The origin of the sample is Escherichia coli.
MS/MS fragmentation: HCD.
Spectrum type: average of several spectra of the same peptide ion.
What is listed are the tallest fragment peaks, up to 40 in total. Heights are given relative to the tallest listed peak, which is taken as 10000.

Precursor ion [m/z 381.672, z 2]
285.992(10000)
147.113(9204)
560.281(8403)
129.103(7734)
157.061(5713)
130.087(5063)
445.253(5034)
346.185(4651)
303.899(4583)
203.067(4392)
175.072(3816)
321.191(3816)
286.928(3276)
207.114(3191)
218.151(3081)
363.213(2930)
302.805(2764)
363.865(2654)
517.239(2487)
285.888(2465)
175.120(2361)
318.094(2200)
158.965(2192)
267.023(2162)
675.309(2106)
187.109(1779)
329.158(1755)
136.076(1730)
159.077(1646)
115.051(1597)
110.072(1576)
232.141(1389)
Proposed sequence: SDDVNGR
Match probability: 0.99
PTMs: none
Calculated monoisotopic mass: 761.3304 Da
Explained intensity: 31%
Backbone bonds with an ion: 6 of 6
Protein: DNA-directed RNA polymerase subunit beta (rpoB, P0A8V2)
Protein positions: 1295-1301
Residues the ladder does not order: none
Ions assigned: 175.120 (y1); 232.141 (y2); 346.185 (y3); 445.253 (y4); 560.281 (y5); 675.309 (y6); 203.067 (b2); 318.094 (b3); 329.158 (y3-NH3); 175.072 (a2)